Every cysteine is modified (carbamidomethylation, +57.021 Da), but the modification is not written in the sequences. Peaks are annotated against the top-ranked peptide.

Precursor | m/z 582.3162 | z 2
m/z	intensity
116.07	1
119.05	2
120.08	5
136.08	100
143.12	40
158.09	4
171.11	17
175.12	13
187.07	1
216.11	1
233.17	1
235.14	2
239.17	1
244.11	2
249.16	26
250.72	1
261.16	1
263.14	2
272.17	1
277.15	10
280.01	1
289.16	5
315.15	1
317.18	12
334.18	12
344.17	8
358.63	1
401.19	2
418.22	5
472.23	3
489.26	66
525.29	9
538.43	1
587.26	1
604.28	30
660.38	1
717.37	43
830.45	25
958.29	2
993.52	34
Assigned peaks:
  136.08 immonium Y
  143.12 a2
  158.09 y1-NH3
  171.11 b2
  175.12 y1
  187.07 internal DA
  216.11 internal GW-CO
  235.14 internal VY-CO
  244.11 internal GW
  249.16 internal YL-CO
  263.14 internal VY
  277.15 internal YL
  315.15 internal AGW
  334.18 b3
  344.17 y2-NH3
  401.19 y3-NH3
  418.22 y3
  472.23 y4-NH3
  489.26 y4
  587.26 y5-NH3
  604.28 y5
  717.37 y6
  830.45 y7
  993.52 y8
ID: AVYLLDAGWR
Reliability: 0.99
PTMs: none | Formula: C55H82N14O14 | Calculated mass: 1162.6135 Da | Precursor error: +3.7 ppm | Protein: Multiple sugar transport system substrate-binding protein (HMPREF9195_01391, A0AA87NRL8) | Residues: 271-280 | Order not shown by the fragments: A1-V2, G8-W9

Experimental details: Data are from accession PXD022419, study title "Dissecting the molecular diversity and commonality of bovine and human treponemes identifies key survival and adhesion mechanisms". Proteolysis: trypsin. Instrument for these spectra: Q Exactive.